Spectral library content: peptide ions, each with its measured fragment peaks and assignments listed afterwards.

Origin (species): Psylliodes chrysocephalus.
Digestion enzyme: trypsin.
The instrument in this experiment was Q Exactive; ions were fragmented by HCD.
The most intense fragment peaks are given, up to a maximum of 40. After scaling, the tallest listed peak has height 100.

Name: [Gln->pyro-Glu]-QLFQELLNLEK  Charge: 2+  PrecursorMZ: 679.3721
1. (101.071,4) [immonium Q]
2. (102.056,3) [immonium E]
3. (120.072,4)
4. (120.081,100) [immonium F]
5. (129.102,8) [y1-H2O]
6. (130.086,5) [y1-NH3]
7. (136.075,13)
8. (147.112,12) [y1]
9. (165.102,11)
10. (174.059,5)
11. (175.120,4)
12. (199.181,3)
13. (225.123,4) [b2]
14. (228.134,5) [LN internal]
15. (258.107,15) [QE internal]
16. (258.144,5) [y2-H2O]
17. (276.130,24)
18. (303.100,12)
19. (305.119,9)
20. (341.216,4) [LLN internal]
21. (344.196,3) [a3]
22. (372.191,13) [b3]
23. (388.149,3)
24. (389.227,12)
25. (405.175,9) [FQE internal]
26. (475.768,3)
27. (484.775,21) [y8-H2O²⁺]
28. (486.256,4) [y4-NH3]
29. (500.250,9) [b4]
30. (503.285,22) [y4]
31. (517.312,4)
32. (616.367,28) [y5]
33. (629.290,18) [b5]
34. (632.330,8)
35. (729.450,25) [y6]
36. (745.414,9)
37. (840.481,4) [y7-H2O]
38. (858.492,27) [y7]
39. (969.532,15) [y8-NH3]
40. (986.550,8) [y8]
How sure: very high

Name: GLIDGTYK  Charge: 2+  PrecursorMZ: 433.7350
1. (69.070,1)
2. (70.066,1)
3. (83.936,1)
4. (83.941,1)
5. (84.045,1)
6. (84.081,3) [immonium K-NH3]
7. (86.097,100) [immonium L/I]
8. (86.102,1)
9. (120.081,1)
10. (129.102,6) [y1-H2O]
11. (130.086,3) [y1-NH3]
12. (136.076,6) [immonium Y]
13. (143.118,92) [a2]
14. (143.129,1)
15. (143.131,1)
16. (147.113,9) [y1]
17. (159.092,3)
18. (169.133,1)
19. (170.060,1)
20. (171.113,25) [b2]
21. (189.087,1)
22. (199.180,6)
23. (201.123,4) [ID-CO internal]
24. (217.082,1)
25. (229.117,3) [ID internal]
26. (256.092,2) [DGT-H2O internal]
27. (272.172,8)
28. (274.103,4) [DGT internal]
29. (310.175,10) [y2]
30. (348.680,3) [y6²⁺]
31. (369.179,5)
32. (419.154,2)
33. (425.207,3)
34. (450.234,2) [y4-H2O]
35. (468.245,14) [y4]
36. (565.263,1) [y5-H2O]
37. (583.271,22) [y5]
38. (640.341,1)
39. (678.348,1) [y6-H2O]
40. (696.357,17) [y6]
How sure: very high

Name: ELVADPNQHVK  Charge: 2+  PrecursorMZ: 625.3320
1. (110.072,95) [immonium H]
2. (129.102,23) [y1-H2O]
3. (130.086,6) [y1-NH3]
4. (131.118,7)
5. (136.076,11)
6. (147.113,18) [y1]
7. (171.112,10) [VA internal]
8. (191.085,12)
9. (197.128,16)
10. (215.139,90) [a2]
11. (225.124,25) [b2-H2O]
12. (242.150,11)
13. (243.134,91) [b2]
14. (273.135,74)
15. (286.139,22) [VAD internal]
16. (296.197,17)
17. (301.129,81)
18. (324.191,27) [b3-H2O]
19. (342.202,14) [b3]
20. (361.701,23) [y6²⁺]
21. (383.240,12) [y3]
22. (419.215,15) [y7²⁺]
23. (454.732,11) [y8²⁺]
24. (504.268,14) [y9²⁺]
25. (515.779,13)
26. (558.267,6)
27. (576.293,14) [PNQHV internal]
28. (579.256,12)
29. (616.304,26)
30. (616.815,11) [parent-NH3²⁺]
31. (692.336,16)
32. (722.395,100) [y6]
33. (837.424,29) [y7]
34. (838.415,10)
35. (862.434,12)
36. (902.439,23)
37. (908.462,51) [y8]
38. (949.477,66)
39. (1007.537,22) [y9]
40. (1112.548,33)
How sure: very high

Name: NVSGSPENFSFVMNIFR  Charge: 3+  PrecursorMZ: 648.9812
1. (141.102,13)
2. (169.097,11)
3. (175.119,16) [y1]
4. (186.124,100) [a2]
5. (199.107,5) [PE-CO internal]
6. (200.140,18) [NI-CO internal]
7. (207.113,10) [FS-CO internal]
8. (214.119,41) [b2]
9. (219.149,8)
10. (227.103,13) [PE internal]
11. (228.133,8) [NI internal]
12. (235.108,11) [FS internal]
13. (244.129,5) [VSG internal]
14. (258.107,7)
15. (322.188,20) [y2]
16. (341.145,28) [b4-NH3]
17. (362.204,8)
18. (428.177,5) [b5-NH3]
19. (435.272,7) [y3]
20. (445.203,9) [b5]
21. (477.228,6)
22. (488.214,7) [PENF internal]
23. (549.315,37) [y4]
24. (647.338,15)
25. (671.299,6) [b7]
26. (680.355,77) [y5]
27. (750.875,7) [y12²⁺]
28. (751.382,7) [y12²⁺ 13C]
29. (779.424,56) [y6]
30. (785.343,10) [b8]
31. (807.365,17)
32. (823.444,7)
33. (878.404,22)
34. (926.492,43) [y7]
35. (936.511,6)
36. (991.489,10)
37. (1001.429,9) [b10-H2O]
38. (1013.524,53) [y8]
39. (1160.593,10) [y9]
40. (1274.633,7) [y10]
How sure: very high